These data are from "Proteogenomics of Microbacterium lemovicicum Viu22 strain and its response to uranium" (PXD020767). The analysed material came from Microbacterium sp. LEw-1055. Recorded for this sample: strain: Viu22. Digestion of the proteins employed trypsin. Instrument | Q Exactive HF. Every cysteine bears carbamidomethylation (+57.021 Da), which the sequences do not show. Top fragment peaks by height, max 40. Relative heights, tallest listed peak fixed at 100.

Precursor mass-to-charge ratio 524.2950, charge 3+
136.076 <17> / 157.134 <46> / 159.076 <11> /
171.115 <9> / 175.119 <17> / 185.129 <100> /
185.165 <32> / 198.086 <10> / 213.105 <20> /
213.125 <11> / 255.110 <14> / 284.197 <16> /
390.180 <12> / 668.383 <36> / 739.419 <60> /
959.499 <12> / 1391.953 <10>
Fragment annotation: 175.119 = y1 +R, 668.383 = y6, 739.419 = y7 +A, 959.499 = y9 +GY, 185.129 = b2 +IA, 284.197 = b3 +V, 157.134 = a2, 159.076 = internal-GT, 136.076 = Y immonium
Call: IAVIGGTGYAGSHIVR - probable, 90%
Modifications: none
Elemental formula: C70H115N21O20
Calculated monoisotopic mass: 1569.8627 Da
Precursor mass error: +0.3 ppm
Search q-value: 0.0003
Neutral mass: 1569.863 Da